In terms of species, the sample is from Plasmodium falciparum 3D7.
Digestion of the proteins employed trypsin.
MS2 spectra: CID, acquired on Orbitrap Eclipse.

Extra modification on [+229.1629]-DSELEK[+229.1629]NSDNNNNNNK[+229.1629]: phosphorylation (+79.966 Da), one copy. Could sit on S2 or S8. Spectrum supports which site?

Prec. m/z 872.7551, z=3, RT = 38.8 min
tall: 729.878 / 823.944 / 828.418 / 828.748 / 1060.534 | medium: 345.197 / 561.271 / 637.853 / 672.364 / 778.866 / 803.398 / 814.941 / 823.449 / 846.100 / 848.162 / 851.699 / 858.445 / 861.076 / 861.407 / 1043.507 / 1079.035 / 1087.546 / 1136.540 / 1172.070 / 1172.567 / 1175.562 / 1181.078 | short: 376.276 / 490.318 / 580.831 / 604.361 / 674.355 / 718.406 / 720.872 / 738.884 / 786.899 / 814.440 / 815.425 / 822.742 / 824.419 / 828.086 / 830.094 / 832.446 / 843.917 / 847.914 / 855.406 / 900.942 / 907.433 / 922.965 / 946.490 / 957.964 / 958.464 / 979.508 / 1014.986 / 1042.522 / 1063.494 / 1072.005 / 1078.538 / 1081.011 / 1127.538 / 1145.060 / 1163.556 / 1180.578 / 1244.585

The peptide is [+229.1629]-DSELEK[+229.1629]NS[+79.9663]DNNNNNNK[+229.1629], with the modification on S8. Take b3 at 561.271, b7^2 at 637.853 and b5 at 803.398: this evidence fits S8 and not S2.

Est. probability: 0.99
What each peak is: 729.878 [b9-H3PO4^2], 1060.534 [y7], 778.866 [b9^2], 1043.507 [y7-NH3], 672.364 [b8-H3PO4^2], 803.398 [b5], 1136.540 [y15^2], 637.853 [b7^2], 1087.546 [y15-H3PO4^2], 345.197 [b1], 858.445 [y11-H3PO4^2], 1175.562 [y8], 561.271 [b3], 580.831 [b6^2], 718.406 [y4], 900.942 [b12-H3PO4^2], 604.361 [y3], 786.899 [b10-H3PO4^2], 979.508 [y13-H3PO4^2], 674.355 [b4], 832.446 [y5], 490.318 [y2], 1072.005 [b15-H3PO4^2], 815.425 [y5-NH3], 946.490 [y6], 376.276 [y1], 1244.585 [y9-H3PO4], 922.965 [y12-H3PO4^2], 958.464 [b13-H3PO4^2 isotope], 1127.538 [y15-H2O^2], 907.433 [y11^2], 843.917 [b11-H3PO4^2], 1014.986 [b14-H3PO4^2], 957.964 [b13-H3PO4^2]